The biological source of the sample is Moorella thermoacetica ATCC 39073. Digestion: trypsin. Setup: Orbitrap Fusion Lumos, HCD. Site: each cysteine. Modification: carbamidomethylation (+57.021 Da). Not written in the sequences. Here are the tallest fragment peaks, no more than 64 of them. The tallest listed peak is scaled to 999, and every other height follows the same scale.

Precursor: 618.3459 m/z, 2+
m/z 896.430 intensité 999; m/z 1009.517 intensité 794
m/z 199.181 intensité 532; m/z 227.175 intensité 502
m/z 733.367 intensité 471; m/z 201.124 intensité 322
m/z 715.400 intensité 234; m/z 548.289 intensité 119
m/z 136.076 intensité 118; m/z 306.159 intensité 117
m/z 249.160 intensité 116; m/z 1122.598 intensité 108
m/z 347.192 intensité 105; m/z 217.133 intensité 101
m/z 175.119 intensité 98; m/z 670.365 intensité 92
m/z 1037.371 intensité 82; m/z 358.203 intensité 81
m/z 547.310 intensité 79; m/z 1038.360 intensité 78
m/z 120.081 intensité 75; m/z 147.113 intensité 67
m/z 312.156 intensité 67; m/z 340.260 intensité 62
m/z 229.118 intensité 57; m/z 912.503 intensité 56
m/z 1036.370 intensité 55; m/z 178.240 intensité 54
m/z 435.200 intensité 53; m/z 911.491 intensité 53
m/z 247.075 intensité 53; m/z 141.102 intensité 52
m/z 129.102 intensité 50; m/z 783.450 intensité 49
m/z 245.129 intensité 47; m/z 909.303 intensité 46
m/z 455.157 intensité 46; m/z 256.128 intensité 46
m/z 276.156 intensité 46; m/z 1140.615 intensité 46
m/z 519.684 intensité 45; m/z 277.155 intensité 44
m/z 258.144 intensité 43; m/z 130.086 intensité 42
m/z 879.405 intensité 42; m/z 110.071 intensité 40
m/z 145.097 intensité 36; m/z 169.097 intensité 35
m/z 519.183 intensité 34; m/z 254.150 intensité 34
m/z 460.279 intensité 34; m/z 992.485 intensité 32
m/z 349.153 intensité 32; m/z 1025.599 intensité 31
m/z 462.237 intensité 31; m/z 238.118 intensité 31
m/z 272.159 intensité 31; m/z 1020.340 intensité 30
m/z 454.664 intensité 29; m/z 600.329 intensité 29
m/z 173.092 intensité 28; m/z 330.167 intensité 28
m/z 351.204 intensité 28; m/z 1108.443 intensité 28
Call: LLIYNALEMR (confidence 99%)
Modified residues: none | Formula: C56H94N14O15S | Mass error: +2.3 ppm | Explained intensity: 61%
Fragment assignments:
| m/z | ion |
|---|---|
| 136.076 | imm Y |
| 175.119 | y1 |
| 199.181 | a2 |
| 227.175 | b2 |
| 249.160 | int IY-CO |
| 277.155 | int IY |
| 306.159 | y2 |
| 340.260 | b3 |
| 349.153 | int YNA |
| 435.200 | y3 |
| 462.237 | int IYNA |
| 548.289 | y4 |
| 733.367 | y6 |
| 879.405 | y7-NH3 |
| 896.430 | y7 |
| 992.485 | y8-NH3 |
| 1009.517 | y8 |
| 1122.598 | y9 |